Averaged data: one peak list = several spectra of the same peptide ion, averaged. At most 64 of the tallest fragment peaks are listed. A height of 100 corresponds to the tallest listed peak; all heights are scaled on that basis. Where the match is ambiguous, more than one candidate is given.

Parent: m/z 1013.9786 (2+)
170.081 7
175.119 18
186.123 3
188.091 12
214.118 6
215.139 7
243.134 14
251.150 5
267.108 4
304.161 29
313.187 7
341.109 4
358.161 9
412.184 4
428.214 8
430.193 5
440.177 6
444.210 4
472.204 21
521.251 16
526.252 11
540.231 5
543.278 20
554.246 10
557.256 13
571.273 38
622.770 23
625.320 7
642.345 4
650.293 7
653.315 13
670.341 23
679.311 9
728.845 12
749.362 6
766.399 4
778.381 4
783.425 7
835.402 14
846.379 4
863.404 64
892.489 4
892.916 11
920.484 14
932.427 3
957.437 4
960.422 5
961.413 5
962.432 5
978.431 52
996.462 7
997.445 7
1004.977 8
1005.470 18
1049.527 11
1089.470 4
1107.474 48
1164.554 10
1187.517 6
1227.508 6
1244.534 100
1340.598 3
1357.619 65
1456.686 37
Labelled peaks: 175.119: y1 +R; 521.251: y4 +NMT; 650.293: y5 +E; 749.362: y6 +V; 863.404: y7 +N; 978.431: y8 +N[Deamidated]; 1107.474: y9 +E; 554.246: y9^2+; 1244.534: y10 +H; 622.770: y10^2+; 1357.619: y11 +I; 679.311: y11^2+; 1456.686: y12 +V; 728.845: y12^2+; 778.381: y13^2+ +V; 835.402: y14^2+ +N; 892.916: y15^2+ +D; 957.437: y16^2+ +E; 243.134: b2 +IE; 358.161: b3 +D; 472.204: b4 +N; 571.273: b5 +V; 670.341: b6 +V; 783.425: b7 +I; 920.484: b8 +H; 1049.527: b9 +E; 1164.554: b10 +N[Deamidated]; 846.379: y7-NH3; 960.422: y8-H2O; 961.413: y8-NH3; 1089.470: y9-H2O; 1227.508: y10-NH3; 1340.598: y11-NH3; 653.315: b6-NH3; 766.399: b7-NH3; 215.139: a2; 444.210: a4; 543.278: a5; 642.345: a6; 892.489: a8; 1004.977: precursor-H2O^2+; 1005.470: precursor-NH3^2+; 186.123: int NV-CO; 214.118: int NV; 251.150: int IH; 267.108: int HE; 313.187: int NVV; 428.214: int DNVV; 962.432: y8-NH3 isotope
Ranked matches:
1. IEDNVVIHEN[Deamidated]NVENMTR (confidence 0.99)
Elemental formula: C83H135N25O32S; Monoisotopic mass: 2025.9426 Da; Intensity explained: 86%; Bond coverage: 14 of 16; Protein match: Xaa-Pro dipeptidase (pepQ, P21165); Location: 422-438; Protein's organism: Escherichia coli; Order not shown by the fragments: N14-T16

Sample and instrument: The specimen is from Escherichia coli. Fragmented using HCD.